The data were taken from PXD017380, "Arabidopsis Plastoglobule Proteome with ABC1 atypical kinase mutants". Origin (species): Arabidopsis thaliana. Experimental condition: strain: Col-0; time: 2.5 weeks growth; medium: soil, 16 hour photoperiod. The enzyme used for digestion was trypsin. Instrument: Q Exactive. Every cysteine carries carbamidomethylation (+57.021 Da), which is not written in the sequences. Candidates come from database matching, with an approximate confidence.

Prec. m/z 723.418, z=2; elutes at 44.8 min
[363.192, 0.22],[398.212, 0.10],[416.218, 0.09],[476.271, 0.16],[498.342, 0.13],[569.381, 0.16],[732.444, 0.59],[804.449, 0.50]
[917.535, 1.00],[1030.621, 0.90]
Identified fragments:
m/z 363.192: y3
m/z 476.271: y4
m/z 804.449: y7
m/z 917.535: y8
m/z 1030.621: y9
m/z 416.218: b4
m/z 398.212: b4-H2O
Candidate: SVTQILNTLLSEK - strong, 90%
Chemical formula: C63H112N16O22; Calculated monoisotopic mass: 1444.8137 Da; Share of listed intensity explained: 77%; Bond coverage: 5 of 12; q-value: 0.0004; Order not shown by the fragments: S1-Q4, N7-L9, S11-K13